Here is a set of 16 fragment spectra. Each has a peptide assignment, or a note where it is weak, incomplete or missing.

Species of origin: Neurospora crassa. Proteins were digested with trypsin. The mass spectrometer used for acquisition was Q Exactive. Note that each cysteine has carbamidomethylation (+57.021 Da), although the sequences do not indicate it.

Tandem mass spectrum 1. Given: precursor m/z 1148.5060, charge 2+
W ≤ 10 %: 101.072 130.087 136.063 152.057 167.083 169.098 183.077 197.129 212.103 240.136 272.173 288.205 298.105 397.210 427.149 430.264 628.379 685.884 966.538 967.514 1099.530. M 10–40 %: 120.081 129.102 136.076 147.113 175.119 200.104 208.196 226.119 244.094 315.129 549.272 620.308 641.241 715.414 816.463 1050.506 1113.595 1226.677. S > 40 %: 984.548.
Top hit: AQDAGDVS(ph)DMLEPATSGPSVLR (90%)
Fragment ions: [(175.119, "y1"), (288.205, "y2"), (628.379, "y6"), (715.414, "y7"), (816.463, "y8"), (984.548, "y10"), (1113.595, "y11"), (1226.677, "y12"), (200.104, "b2"), (315.129, "b3"), (966.538, "y10-18"), (967.514, "y10-17"), (183.077, "b2-17"), (298.105, "b3-17"), (1099.530, "parent-98(2+)"), (169.098, "int PA"), (244.094, "int QD"), (101.072, "immonium Q")]

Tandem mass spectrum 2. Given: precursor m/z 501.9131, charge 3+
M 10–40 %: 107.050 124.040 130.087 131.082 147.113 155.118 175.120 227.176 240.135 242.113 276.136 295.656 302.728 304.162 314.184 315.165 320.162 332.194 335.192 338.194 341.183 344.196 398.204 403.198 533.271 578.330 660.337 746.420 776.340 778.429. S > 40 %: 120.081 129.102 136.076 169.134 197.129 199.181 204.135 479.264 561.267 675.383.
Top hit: S(ph)ATVGYVAPVFQGK (70%); alternatively SAT(ph)VGYVAPVFQGK (30%)
Positional isomers that this scan does not fully resolve.
Fragment ions (best match): [(147.113, "y1"), (204.135, "y2"), (332.194, "y3"), (479.264, "y4"), (240.135, "y4(2+)"), (578.330, "y5"), (675.383, "y6"), (338.194, "y6(2+)"), (746.420, "y7"), (129.102, "y1-18"), (130.087, "y1-17"), (314.184, "y3-18"), (315.165, "y3-17"), (242.113, "b3-98"), (341.183, "b4-98"), (398.204, "b5-98"), (561.267, "b6-98"), (660.337, "b7-98"), (169.134, "int PV-28"), (197.129, "int PV"), (276.136, "int FQ"), (320.162, "int VGY"), (344.196, "int PVF"), (120.081, "immonium F"), (136.076, "immonium Y")]

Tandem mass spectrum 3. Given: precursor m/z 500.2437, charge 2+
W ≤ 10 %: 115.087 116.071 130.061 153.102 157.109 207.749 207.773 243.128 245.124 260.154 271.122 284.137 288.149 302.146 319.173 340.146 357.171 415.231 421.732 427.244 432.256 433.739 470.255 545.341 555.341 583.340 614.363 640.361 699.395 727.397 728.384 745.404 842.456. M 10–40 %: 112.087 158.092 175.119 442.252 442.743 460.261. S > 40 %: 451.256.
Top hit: RMS(ph)ILGSR (99%)
Fragment ions: [(175.119, "y1"), (319.173, "y3"), (432.256, "y4"), (545.341, "y5"), (288.149, "b2"), (157.109, "y1-18"), (158.092, "y1-17"), (245.124, "y2-17"), (302.146, "y3-17"), (415.231, "y4-17"), (614.363, "y6-98"), (745.404, "y7-98"), (271.122, "b2-17"), (357.171, "b3-98"), (470.255, "b4-98"), (583.340, "b5-98"), (640.361, "b6-98"), (727.397, "b7-98"), (260.154, "a2"), (451.256, "parent-98(2+)"), (112.087, "immonium R-17")]

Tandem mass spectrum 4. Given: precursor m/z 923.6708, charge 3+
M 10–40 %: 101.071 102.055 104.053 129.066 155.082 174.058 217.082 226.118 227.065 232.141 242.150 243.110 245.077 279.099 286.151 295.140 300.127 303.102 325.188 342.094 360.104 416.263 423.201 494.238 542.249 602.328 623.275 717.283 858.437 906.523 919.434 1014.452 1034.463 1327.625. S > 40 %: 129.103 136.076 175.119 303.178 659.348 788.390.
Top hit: GAASS(ph)GVEDEDDDYDEDMEGGELQR (40%); alternatively GAAS(ph)SGVEDEDDDYDEDMEGGELQR (35%); alternatively GAASSGVEDEDDDY(ph)DEDMEGGELQR (15%)
Positional isomers that this scan does not fully resolve.
Fragment ions (best match): [(175.119, "y1"), (303.178, "y2"), (416.263, "y3"), (602.328, "y5"), (659.348, "y6"), (788.390, "y7"), (919.434, "y8"), (1034.463, "y9"), (129.066, "b2"), (286.151, "y2-17"), (101.071, "a2"), (217.082, "int ED-28"), (227.065, "int ED-18"), (242.150, "int LQ"), (245.077, "int ED"), (279.099, "int DY"), (342.094, "int DED-18"), (360.104, "int DED"), (102.055, "immonium E"), (104.053, "immonium M"), (136.076, "immonium Y")]

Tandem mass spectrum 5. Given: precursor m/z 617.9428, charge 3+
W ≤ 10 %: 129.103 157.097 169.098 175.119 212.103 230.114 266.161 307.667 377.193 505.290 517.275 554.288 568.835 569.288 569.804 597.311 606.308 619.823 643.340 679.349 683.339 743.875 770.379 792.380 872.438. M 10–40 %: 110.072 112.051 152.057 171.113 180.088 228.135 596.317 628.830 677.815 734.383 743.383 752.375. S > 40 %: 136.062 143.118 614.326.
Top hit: AVGATPAAHKS(ph)S(ph)PPSASR (45%); alternatively AVGAT(ph)PAAHKSS(ph)PPSASR (40%); alternatively another sequence or form (15%)
Positional isomers that this scan does not fully resolve.
Fragment ions (best match): [(175.119, "y1"), (517.275, "y5"), (614.326, "y6"), (307.667, "y6(2+)"), (171.113, "b2"), (228.135, "b3"), (596.317, "y6-18"), (677.815, "y13-98(2+)"), (143.118, "a2"), (129.103, "int VG-28"), (157.097, "int VG"), (169.098, "int PA"), (212.103, "int GAT-18"), (230.114, "int GAT"), (266.161, "int HK"), (377.193, "int PAAH"), (505.290, "int PAAHK"), (110.072, "immonium H")]

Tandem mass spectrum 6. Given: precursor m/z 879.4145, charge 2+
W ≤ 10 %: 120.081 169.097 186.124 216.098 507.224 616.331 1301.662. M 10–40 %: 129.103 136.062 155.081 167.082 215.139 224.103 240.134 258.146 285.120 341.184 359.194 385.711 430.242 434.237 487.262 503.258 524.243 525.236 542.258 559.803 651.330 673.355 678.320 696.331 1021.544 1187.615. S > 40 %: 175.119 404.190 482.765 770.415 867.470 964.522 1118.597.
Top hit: GSLTNS(ph)PGPPPGLVGGDR (99%)
Fragment ions: [(175.119, "y1"), (404.190, "y4"), (503.258, "y5"), (770.415, "y8"), (867.470, "y9"), (434.237, "y9(2+)"), (964.522, "y10"), (482.765, "y10(2+)"), (1021.544, "y11"), (1118.597, "y12"), (559.803, "y12(2+)"), (258.146, "b3"), (359.194, "b4"), (1187.615, "y13-98"), (1301.662, "y14-98"), (651.330, "y14-98(2+)"), (240.134, "b3-18"), (341.184, "b4-18"), (542.258, "b6-98"), (696.331, "b8-98"), (155.081, "int PG"), (215.139, "int LT"), (216.098, "int TN")]

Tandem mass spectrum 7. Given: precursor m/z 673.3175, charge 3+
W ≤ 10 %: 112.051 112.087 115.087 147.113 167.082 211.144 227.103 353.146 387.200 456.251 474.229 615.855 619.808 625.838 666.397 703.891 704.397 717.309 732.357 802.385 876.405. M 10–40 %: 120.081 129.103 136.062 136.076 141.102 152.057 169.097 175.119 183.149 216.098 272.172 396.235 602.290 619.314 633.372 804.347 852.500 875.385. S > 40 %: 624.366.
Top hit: APSPERT(ph)PLLASDQSPDR picked at isotope +1 (90%)
Fragment ions: [(175.119, "y1"), (387.200, "y3"), (474.229, "y4"), (602.290, "y5"), (717.309, "y6"), (804.347, "y7"), (875.385, "y8"), (169.097, "b2"), (141.102, "a2"), (112.087, "immonium R-17")]

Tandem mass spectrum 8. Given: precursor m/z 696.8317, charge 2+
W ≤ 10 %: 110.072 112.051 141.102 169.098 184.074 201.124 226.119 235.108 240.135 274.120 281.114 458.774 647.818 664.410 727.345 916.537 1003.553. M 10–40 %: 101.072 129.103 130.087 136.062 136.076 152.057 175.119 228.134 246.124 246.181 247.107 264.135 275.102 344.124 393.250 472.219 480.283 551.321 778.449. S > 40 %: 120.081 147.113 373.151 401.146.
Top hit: QYS(ph)GVNLASFVK (99%)
Fragment ions: [(147.113, "y1"), (246.181, "y2"), (393.250, "y3"), (480.283, "y4"), (551.321, "y5"), (664.410, "y6"), (778.449, "y7"), (129.103, "y1-18"), (130.087, "y1-17"), (1003.553, "y10-98"), (274.120, "b2-18"), (275.102, "b2-17"), (101.072, "a1"), (264.135, "a2"), (228.134, "int NL"), (235.108, "int SF"), (120.081, "immonium F"), (136.076, "immonium Y")]

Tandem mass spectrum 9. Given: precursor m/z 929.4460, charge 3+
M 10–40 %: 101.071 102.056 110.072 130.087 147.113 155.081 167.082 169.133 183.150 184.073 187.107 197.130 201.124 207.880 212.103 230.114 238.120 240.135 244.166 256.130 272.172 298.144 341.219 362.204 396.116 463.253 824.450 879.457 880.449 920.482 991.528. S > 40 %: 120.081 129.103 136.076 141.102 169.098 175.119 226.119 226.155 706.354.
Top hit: S(ph)VEYPKPEISTAPASSAATLGWTNTK (85%); alternatively another sequence or form (15%)
Fragment ions: [(147.113, "y1"), (362.204, "y3"), (463.253, "y4"), (706.354, "y6"), (920.482, "y8"), (991.528, "y9"), (396.116, "b3"), (129.103, "y1-18"), (130.087, "y1-17"), (880.449, "y18-17(2+)"), (169.098, "b2-98"), (298.144, "b3-98"), (212.103, "int SAA-18"), (230.114, "int SAA"), (238.120, "int PAS-18"), (240.135, "int APA"), (256.130, "int PAS"), (102.056, "immonium E"), (136.076, "immonium Y")]

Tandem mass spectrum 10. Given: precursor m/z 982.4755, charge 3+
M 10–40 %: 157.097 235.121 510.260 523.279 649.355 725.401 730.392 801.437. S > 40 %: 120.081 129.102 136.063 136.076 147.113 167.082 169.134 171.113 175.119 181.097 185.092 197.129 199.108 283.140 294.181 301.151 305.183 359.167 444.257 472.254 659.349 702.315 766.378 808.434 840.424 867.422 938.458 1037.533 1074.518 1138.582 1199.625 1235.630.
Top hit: SDRIPGVDFSTS(ph)PVATPTVATGAQTDFK (70%); alternatively SDRIPGVDFSTSPVAT(ph)PTVATGAQTDFK (10%); alternatively SDRIPGVDFST(ph)SPVATPTVATGAQTDFK (10%); alternatively another sequence or form (10%)
Positional isomers that this scan does not fully resolve.
Fragment ions (best match): [(147.113, "y1"), (294.181, "y2"), (510.260, "y4"), (766.378, "y7"), (867.422, "y8"), (938.458, "y9"), (1037.533, "y10"), (1138.582, "y11"), (1235.630, "y12"), (359.167, "b3"), (472.254, "b4"), (725.401, "b7"), (840.424, "b8"), (1074.518, "b10"), (129.102, "y1-18"), (444.257, "a4"), (283.140, "int AQT-18"), (301.151, "int AQT"), (120.081, "immonium F")]

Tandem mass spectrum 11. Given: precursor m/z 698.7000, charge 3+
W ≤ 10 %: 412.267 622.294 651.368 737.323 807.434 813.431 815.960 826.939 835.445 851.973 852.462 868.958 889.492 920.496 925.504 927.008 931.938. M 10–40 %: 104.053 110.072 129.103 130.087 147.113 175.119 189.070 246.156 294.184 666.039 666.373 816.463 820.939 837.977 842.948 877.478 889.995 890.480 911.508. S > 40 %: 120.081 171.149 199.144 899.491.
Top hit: VVIAARPTS(ph)AQGGRPTSAFK (60%); alternatively VVIAARPT(ph)SAQGGRPTSAFK (20%); alternatively VVIAARPTSAQGGRPTS(ph)AFK (5%); alternatively another sequence or form (15%)
Positional isomers that this scan does not fully resolve.
Fragment ions (best match): [(147.113, "y1"), (294.184, "y2"), (920.496, "y9"), (199.144, "b2"), (129.103, "y1-18"), (130.087, "y1-17"), (807.434, "y16-98(2+)"), (842.948, "y17-98(2+)"), (899.491, "y18-98(2+)"), (816.463, "b17-98(2+)"), (851.973, "b18-98(2+)"), (925.504, "b19-98(2+)"), (171.149, "a2"), (666.039, "parent-98(3+)"), (412.267, "int IAAR"), (120.081, "immonium F"), (666.373, "parent-98(3+) 13C")]

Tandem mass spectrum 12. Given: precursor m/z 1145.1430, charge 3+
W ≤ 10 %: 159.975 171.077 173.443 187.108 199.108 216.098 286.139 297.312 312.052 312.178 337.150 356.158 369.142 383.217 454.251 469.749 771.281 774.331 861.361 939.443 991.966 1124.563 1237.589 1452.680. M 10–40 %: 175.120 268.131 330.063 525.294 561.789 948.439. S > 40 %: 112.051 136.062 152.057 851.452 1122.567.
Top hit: QSS(ph)TASDES(ph)VEAVSPTSSAGGTDPSSPTQAAAHR (10%); alternatively QSS(ph)TAS(ph)DESVEAVSPTSSAGGTDPSSPTQAAAHR (10%); alternatively QSSTAS(ph)DES(ph)VEAVSPTSSAGGTDPSSPTQAAAHR (10%); alternatively QSS(ph)TASDESVEAVS(ph)PTSSAGGTDPSSPTQAAAHR (5%); alternatively another sequence or form (65%)
Positional isomers that this scan does not fully resolve.
Fragment ions (best match): [(175.120, "y1"), (312.178, "y2"), (383.217, "y3"), (454.251, "y4"), (525.294, "y5"), (851.452, "y8"), (469.749, "y9(2+)"), (1122.567, "y11"), (561.789, "y11(2+)"), (1237.589, "y12"), (1452.680, "y15"), (948.439, "y20(2+)"), (991.966, "y21(2+)"), (216.098, "b2"), (939.443, "y20-18(2+)"), (187.108, "int VS"), (199.108, "int PT"), (268.131, "int SPT-18"), (286.139, "int SPT")]

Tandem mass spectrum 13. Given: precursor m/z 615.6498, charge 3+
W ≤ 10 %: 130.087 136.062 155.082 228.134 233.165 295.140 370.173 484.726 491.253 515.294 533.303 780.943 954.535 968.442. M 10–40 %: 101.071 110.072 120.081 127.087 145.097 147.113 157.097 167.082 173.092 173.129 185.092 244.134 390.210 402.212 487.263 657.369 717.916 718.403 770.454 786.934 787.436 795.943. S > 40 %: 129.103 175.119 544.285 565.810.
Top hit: GVSS(ph)PVRQPSLLGPGSAR (55%); alternatively GVS(ph)SPVRQPSLLGPGSAR (40%)
Positional isomers that this scan does not fully resolve.
Fragment ions (best match): [(175.119, "y1"), (390.210, "y4"), (487.263, "y5"), (544.285, "y6"), (657.369, "y7"), (770.454, "y8"), (954.535, "y10"), (717.916, "y14(2+)"), (157.097, "b2"), (795.943, "y16-98(2+)"), (786.934, "b17-98(2+)"), (129.103, "a2"), (127.087, "int GP-28"), (155.082, "int GP"), (167.082, "int PS-18"), (185.092, "int PS"), (101.071, "immonium Q"), (787.436, "b17-98(2+) 13C")]

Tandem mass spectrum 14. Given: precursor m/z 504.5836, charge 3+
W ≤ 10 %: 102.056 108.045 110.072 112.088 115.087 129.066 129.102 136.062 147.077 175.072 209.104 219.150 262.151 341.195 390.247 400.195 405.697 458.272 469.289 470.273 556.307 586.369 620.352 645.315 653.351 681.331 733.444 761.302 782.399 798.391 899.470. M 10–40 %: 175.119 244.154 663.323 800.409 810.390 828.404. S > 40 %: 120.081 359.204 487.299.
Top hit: SSS(ph)RPPSFVPSRK (85%); alternatively SSSRPPS(ph)FVPSRK (10%)
Positional isomers that this scan does not fully resolve.
Fragment ions (best match): [(390.247, "y3"), (487.299, "y4"), (244.154, "y4(2+)"), (586.369, "y5"), (733.444, "y6"), (175.072, "b2"), (129.102, "y1-18"), (469.289, "y4-18"), (470.273, "y4-17"), (620.352, "y11-98(2+)"), (400.195, "b4-98"), (681.331, "b7-98"), (761.302, "b7-18"), (828.404, "b8-98"), (147.077, "a2"), (341.195, "int PSR"), (112.088, "immonium R-17"), (120.081, "immonium F")]

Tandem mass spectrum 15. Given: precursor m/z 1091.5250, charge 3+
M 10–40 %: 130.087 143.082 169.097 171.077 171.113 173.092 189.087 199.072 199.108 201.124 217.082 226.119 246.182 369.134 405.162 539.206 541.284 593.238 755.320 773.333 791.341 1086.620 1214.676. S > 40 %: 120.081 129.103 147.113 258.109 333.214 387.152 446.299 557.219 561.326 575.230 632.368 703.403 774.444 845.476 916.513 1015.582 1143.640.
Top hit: STSESTPTPTT(ph)PAFAATATSAAGAVAAAAADLSVK (55%); alternatively STSESTPTPTTPAFAATAT(ph)SAAGAVAAAAADLSVK (10%); alternatively STSESTPTPT(ph)TPAFAATATSAAGAVAAAAADLSVK (10%); alternatively STSESTPTPTTPAFAATATS(ph)AAGAVAAAAADLSVK (10%); alternatively another sequence or form (15%)
Positional isomers that this scan does not fully resolve.
Fragment ions (best match): [(147.113, "y1"), (246.182, "y2"), (333.214, "y3"), (446.299, "y4"), (561.326, "y5"), (632.368, "y6"), (703.403, "y7"), (774.444, "y8"), (845.476, "y9"), (916.513, "y10"), (1015.582, "y11"), (1086.620, "y12"), (1143.640, "y13"), (1214.676, "y14"), (189.087, "b2"), (405.162, "b4"), (593.238, "b6"), (791.341, "b8"), (129.103, "y1-18"), (130.087, "y1-17"), (171.077, "b2-18"), (258.109, "b3-18"), (387.152, "b4-18"), (575.230, "b6-18"), (773.333, "b8-18"), (143.082, "int AA"), (169.097, "int PA"), (171.113, "int AV"), (173.092, "int AT"), (199.072, "int SE-18"), (199.108, "int TP"), (201.124, "int LS"), (217.082, "int SE"), (120.081, "immonium F")]

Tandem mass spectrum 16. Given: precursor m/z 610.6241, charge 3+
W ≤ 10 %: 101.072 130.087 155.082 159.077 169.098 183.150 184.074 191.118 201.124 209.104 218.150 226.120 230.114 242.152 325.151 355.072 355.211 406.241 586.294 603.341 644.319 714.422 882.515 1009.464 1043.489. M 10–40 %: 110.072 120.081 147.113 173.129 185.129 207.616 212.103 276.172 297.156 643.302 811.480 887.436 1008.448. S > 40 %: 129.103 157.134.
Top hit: ALGTAFKSS(ph)PFGGSSHAK (70%); alternatively ALGTAFKS(ph)SPFGGSSHAK (15%); alternatively another sequence or form (15%)
Positional isomers that this scan does not fully resolve.
Fragment ions (best match): [(147.113, "y1"), (218.150, "y2"), (355.211, "y3"), (586.294, "y6"), (887.436, "y9"), (185.129, "b2"), (242.152, "b3"), (129.103, "y1-18"), (130.087, "y1-17"), (201.124, "y2-17"), (1043.489, "y11-98"), (157.134, "a2"), (159.077, "int GT"), (209.104, "int HA"), (212.103, "int GTA-18"), (230.114, "int GTA"), (276.172, "int FK"), (110.072, "immonium H"), (120.081, "immonium F")]